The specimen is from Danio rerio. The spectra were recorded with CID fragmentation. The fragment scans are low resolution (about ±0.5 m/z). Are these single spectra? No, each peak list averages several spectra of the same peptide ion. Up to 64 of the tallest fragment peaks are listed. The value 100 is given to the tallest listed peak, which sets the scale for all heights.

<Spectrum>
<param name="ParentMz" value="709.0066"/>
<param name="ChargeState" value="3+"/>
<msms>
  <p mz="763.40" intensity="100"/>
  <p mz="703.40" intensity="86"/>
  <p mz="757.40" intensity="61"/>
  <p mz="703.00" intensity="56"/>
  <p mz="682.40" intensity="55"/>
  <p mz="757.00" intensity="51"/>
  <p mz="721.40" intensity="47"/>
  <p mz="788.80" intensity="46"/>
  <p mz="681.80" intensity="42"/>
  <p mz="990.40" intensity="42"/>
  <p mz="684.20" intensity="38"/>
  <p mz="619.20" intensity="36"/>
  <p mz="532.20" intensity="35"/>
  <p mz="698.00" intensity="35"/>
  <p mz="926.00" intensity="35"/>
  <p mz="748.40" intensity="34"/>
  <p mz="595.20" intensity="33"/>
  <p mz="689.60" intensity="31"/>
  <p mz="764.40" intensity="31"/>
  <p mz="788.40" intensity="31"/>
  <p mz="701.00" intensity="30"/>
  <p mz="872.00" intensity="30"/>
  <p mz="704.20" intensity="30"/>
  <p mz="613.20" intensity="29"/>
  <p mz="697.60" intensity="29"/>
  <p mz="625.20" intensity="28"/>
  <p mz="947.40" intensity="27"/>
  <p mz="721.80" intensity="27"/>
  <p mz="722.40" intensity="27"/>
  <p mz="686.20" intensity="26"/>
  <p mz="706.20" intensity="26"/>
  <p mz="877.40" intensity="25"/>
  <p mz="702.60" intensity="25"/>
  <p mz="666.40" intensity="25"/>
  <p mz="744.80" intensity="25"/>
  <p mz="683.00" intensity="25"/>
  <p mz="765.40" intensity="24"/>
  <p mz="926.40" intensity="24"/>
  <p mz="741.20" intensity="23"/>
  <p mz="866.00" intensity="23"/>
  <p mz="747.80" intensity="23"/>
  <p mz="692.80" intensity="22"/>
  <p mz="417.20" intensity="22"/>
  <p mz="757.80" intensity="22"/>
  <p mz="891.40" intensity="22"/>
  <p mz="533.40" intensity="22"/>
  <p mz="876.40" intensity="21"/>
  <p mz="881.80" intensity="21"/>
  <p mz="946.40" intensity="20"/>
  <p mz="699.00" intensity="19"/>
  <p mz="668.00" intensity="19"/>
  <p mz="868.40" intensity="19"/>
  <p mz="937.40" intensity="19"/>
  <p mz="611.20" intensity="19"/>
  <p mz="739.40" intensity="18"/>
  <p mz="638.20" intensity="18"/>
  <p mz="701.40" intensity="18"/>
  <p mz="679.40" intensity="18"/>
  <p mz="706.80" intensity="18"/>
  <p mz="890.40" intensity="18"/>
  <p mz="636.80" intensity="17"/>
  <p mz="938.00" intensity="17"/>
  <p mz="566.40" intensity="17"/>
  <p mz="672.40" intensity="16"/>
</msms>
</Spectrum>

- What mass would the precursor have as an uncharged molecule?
  (m/z − 1.00728) × 3 = 2123.998 Da.

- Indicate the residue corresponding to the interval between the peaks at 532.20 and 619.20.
  With a residue mass of 87.03, serine (S) matches the gap of 87.00.

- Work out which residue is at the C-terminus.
  K = lysine.

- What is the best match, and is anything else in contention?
  SFC[Carbamidomethyl]SMAGPNLIAIGSSDAAQK
Assignment confidence: very strong

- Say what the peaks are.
  417.20: y4, 532.20: y5, 595.20: b5-H2O, 613.20: b5, 619.20: y6, 625.20: b12^2+, 681.80: b13^2+, 684.20: b6, 692.80: y14^2+, 703.00: parent-H2O^3+, 706.20: y7, 721.40: y15^2+, 741.20: b7, 757.40: y16^2+, 763.40: y8, 764.40: y8 isotope, 788.40: b16-H2O^2+, 866.00: y18^2+, 876.40: y9, 890.40: b18^2+, 926.00: b19^2+, 946.40: y19^2+, 947.40: y10, 990.40: b20^2+

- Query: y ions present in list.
  y4, y5, y6, y7, y8, y9, y10, y14, y15, y16, y18 and y19.

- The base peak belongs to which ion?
  The peak at m/z 763.40 comes from y8, that is, the last 8 residues (GSSDAAQK), charge 1+.

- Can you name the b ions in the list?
  b5, b6, b7, b12, b13, b18, b19 and b20.

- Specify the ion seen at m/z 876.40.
  The ion y9 gives the peak at m/z 876.40; it corresponds to the last 9 residues (IGSSDAAQK), charge 1+.